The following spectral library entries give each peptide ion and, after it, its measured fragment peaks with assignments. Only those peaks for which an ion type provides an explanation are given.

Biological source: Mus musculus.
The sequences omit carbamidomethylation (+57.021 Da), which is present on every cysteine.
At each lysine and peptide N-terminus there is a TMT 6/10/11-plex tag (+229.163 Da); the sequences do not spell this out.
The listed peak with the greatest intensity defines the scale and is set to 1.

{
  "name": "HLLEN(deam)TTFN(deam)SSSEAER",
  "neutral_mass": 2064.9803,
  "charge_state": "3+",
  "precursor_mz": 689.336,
  "m_z": [110.072, 120.081, 158.093, 175.120, 199.072, 201.087, 217.083, 230.171, 235.108, 240.661, 263.103, 297.203, 339.235, 361.725, 367.230, 375.200, 419.238, 452.319, 460.757, 480.314, 591.275, 593.399, 678.308, 722.442, 747.330, 765.340, 837.469, 862.355, 880.367, 920.506, 1021.556, 1027.436, 1128.484],
  "I": [0.73, 0.62, 0.09, 0.37, 0.09, 0.07, 0.19, 0.58, 0.09, 0.08, 0.08, 0.10, 0.12, 0.17, 0.84, 0.19, 0.30, 0.11, 0.13, 1.00, 0.19, 0.44, 0.21, 0.23, 0.08, 0.67, 0.40, 0.08, 0.55, 0.10, 0.07, 0.35, 0.09],
  "assignment": ["imm H", "imm F", "y1-NH3", "y1", "internal N(deam)T-H2O", "internal EA", "internal N(deam)T", "cleaved tag", "internal FN(deam)-CO", "b2^2+", "internal FN(deam)", "b3^2+", "a1", "b4^2+", "b1", "y3", "b5^2+", "a2", "b6-H2O^2+", "b2", "y5", "b3", "y6", "b4", "y7-H2O", "y7", "b5", "y8-H2O", "y8", "b6-H2O", "b7-H2O", "y9", "y10"]
}
How sure: very high